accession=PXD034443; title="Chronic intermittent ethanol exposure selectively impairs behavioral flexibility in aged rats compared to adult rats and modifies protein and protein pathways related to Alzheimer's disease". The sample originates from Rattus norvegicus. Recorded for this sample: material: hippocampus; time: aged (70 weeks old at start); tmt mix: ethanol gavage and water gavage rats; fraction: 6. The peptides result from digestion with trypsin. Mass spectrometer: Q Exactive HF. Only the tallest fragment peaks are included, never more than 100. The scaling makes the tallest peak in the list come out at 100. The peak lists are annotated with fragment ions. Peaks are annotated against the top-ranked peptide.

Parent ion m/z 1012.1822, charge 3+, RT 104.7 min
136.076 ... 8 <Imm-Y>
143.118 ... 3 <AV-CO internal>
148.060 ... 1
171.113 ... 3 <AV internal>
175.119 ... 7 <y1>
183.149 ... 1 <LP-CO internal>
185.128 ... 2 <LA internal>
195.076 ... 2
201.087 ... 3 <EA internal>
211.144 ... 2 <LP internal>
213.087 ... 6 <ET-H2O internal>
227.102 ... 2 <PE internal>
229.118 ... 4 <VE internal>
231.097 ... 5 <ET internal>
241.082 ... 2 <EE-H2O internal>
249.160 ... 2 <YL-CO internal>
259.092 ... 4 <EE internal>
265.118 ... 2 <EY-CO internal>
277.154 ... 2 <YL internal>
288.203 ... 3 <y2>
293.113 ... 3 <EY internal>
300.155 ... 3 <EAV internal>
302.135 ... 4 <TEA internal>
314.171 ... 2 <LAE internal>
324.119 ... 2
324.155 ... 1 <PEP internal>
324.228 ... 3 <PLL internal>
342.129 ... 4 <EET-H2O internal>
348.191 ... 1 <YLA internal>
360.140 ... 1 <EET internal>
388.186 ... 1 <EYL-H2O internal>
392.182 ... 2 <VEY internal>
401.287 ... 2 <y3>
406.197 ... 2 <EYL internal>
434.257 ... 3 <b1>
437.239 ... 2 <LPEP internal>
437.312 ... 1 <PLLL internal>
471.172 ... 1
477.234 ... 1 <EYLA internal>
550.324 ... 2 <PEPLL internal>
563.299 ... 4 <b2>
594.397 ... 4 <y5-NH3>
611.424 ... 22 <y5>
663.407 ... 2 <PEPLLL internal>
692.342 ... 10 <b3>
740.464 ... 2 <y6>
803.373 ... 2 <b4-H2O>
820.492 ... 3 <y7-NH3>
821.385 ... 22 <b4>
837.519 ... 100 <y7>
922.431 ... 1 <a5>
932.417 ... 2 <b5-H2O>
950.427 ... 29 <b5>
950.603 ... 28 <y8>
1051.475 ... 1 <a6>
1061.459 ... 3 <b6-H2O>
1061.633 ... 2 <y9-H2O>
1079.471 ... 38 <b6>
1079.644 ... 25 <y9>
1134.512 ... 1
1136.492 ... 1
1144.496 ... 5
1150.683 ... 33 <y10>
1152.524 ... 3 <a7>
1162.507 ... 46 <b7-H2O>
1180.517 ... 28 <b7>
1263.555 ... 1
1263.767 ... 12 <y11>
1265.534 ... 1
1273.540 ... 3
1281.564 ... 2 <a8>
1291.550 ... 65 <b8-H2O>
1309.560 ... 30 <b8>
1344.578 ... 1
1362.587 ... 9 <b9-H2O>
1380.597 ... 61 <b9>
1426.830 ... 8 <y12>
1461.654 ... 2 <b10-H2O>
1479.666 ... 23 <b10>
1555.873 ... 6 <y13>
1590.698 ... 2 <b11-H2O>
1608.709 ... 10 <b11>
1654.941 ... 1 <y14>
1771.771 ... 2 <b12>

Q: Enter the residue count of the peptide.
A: A total of 23 residues.

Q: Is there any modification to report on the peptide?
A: Yes, the peptide carries a TMTpro tag on the N-terminus.

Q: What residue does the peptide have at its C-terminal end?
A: The residue is arginine (R).

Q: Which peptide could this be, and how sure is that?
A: [TMTpro]-EEEEEETEAVEYLAELPEPLLLR - confident

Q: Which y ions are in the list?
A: y1, y2, y3, y5, y6, y7, y8, y9, y10, y11, y12, y13 and y14.

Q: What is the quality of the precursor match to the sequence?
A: Expected m/z 1012.1820; deviation +0.2 ppm.